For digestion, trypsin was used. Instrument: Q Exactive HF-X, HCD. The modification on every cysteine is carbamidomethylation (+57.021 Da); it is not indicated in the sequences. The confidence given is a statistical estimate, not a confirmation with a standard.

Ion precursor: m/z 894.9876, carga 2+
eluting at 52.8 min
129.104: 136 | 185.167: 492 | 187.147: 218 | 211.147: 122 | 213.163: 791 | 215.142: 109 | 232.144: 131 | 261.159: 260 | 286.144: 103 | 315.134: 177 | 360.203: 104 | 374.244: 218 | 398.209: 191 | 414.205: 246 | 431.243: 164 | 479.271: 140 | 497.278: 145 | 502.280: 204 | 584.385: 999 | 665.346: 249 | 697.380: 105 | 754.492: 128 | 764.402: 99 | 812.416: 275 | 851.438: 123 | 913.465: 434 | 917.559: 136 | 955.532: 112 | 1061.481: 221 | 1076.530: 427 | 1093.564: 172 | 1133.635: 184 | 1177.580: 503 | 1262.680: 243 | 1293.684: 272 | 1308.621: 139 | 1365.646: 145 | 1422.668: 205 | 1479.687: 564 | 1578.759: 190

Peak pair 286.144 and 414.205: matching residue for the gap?
The residue matching the gap of 128.061 is glutamine (Q), residue mass 128.059.

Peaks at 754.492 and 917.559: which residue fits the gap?
Here the gap is 163.067, a match for tyrosine (Y) with its residue mass of 163.063.

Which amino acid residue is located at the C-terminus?
Lysine (K)

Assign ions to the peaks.
261.159 is y2 +NK, 374.244 is y3 +I, 584.385 is y5 +PI, 754.492 is y7 +GI, 917.559 is y8 +Y, 1133.635 is y10 +SE, 1262.680 is y11 +E, 286.144 is b3 +VGE, 414.205 is b4 +Q, 129.104 is a2, 315.134 is int(GEQ)

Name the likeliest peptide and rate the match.
VGEQIESEYGIPIINK
Probability: 99%
Alternatives: nothing close
Another precursor seems to contribute: VLVGGGMTYTFYAAQGR, 2+, precursor 895.96. Ions: 213.163 is b2, 232.144 is y2, 360.203 is y3, 431.243 is y4, 502.280 is y5, 665.346 is y6, 812.416 is y7, 913.465 is y8, 1076.530 is y9, 1177.580 is y10, 1308.621 is y11, 1365.646 is y12, 1422.668 is y13, 1479.687 is y14, 1578.759 is y15